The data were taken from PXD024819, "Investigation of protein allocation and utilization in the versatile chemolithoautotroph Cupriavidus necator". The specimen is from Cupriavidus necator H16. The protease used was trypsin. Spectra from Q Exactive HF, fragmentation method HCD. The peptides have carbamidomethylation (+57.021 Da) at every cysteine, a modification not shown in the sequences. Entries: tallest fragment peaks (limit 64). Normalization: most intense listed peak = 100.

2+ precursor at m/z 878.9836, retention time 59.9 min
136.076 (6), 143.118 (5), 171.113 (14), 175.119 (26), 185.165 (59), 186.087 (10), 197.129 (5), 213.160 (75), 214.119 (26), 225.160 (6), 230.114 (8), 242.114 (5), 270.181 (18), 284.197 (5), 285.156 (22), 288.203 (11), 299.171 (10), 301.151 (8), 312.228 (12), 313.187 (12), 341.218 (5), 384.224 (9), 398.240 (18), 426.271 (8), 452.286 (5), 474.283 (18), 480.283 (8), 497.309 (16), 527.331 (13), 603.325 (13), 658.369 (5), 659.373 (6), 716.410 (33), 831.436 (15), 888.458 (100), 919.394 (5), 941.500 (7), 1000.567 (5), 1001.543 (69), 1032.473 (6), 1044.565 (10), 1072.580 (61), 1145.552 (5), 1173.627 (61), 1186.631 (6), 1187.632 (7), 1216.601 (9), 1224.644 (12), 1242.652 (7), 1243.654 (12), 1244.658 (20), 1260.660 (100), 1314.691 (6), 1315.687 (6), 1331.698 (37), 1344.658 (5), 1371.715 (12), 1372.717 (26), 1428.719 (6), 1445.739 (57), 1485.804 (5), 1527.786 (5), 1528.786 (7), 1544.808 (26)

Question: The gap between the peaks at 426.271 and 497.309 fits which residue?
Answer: With a residue mass of 71.037, alanine (A) matches the gap of 71.038.

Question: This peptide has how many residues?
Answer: 16 residues.

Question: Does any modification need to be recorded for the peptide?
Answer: No.

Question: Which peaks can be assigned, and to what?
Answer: 175.119 = y1 +R, 288.203 = y2 +I, 474.283 = y3 +W, 603.325 = y4 +E, 716.410 = y5 +I, 831.436 = y6 +D, 888.458 = y7 +G, 1001.543 = y8 +L, 1072.580 = y9 +A, 1173.627 = y10 +T, 1260.660 = y11 +S, 1331.698 = y12 +A, 1445.739 = y13 +N, 1544.808 = y14 +V, 213.160 = b2 +LV, 312.228 = b3 +V, 426.271 = b4 +N, 497.309 = b5 +A, 1242.652 = y11-H2O, 1428.719 = y13-NH3, 1527.786 = y14-NH3, 480.283 = b5-NH3, 185.165 = a2, 143.118 = int LG-CO, 171.113 = int LG, 186.087 = int NA, 214.119 = int VN, 285.156 = int VNA, 313.187 = int VVN, 384.224 = int VVNA

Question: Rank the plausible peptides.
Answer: LVVNASTALGDIEWIR [confident, 99%]
Likely also present: TQALQALIDQAWEDR [z=2] - 230.114 = b2, 301.151 = b3, 919.394 = y7, 1032.473 = y8, 1145.552 = y9, 1216.601 = y10, 1344.658 = y11, 1528.786 = y13